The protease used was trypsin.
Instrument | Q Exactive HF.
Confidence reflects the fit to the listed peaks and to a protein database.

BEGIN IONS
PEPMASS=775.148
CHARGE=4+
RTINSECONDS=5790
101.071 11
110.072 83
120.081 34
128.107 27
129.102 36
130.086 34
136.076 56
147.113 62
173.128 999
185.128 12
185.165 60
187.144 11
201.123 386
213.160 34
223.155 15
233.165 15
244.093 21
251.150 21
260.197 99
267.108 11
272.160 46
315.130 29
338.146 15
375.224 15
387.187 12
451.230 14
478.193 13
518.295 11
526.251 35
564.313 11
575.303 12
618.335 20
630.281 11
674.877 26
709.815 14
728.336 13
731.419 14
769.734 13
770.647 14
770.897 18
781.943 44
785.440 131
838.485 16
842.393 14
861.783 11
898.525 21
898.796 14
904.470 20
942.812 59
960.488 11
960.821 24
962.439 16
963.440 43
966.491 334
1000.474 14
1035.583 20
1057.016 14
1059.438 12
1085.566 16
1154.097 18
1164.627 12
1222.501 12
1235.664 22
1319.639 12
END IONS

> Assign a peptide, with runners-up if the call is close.
SLADQYLHSEDYLTLLAEHIPLAEDIK (almost certain, 99%)

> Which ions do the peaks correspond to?
ion	m/z
a2	173.13
b2	201.12
y25+++	966.49
y7	785.44
y2	260.20
imm H	110.07
y1	147.11
y24+++	942.81
imm Y	136.08
b3	272.16
y14++	781.94
y1-H2O	129.10
internal PLAED	526.25
y1-NH3	130.09
internal ADQ	315.13
y12++	674.88
y11	1235.66
internal LH	251.15
y8	898.53
internal DQ	244.09
y23+++	904.47
y9	1035.58
y11++	618.34
y20++	1154.10
precursor-NH3++++	770.90
y15++	838.49
y19++	1085.57
internal LH-CO	223.16
internal AEH	338.15
y3	375.22
internal LAEH	451.23
precursor-H2O++++	770.65
y13++	731.42
internal ADQY	478.19
y20+++	769.73
y10	1164.63
internal LA	185.13
y5	575.30
b4	387.19
imm Q	101.07
internal EH	267.11
b11++	630.28
y22+++	861.78
y9++	518.30

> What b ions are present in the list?
b2, b3, b4 and b11.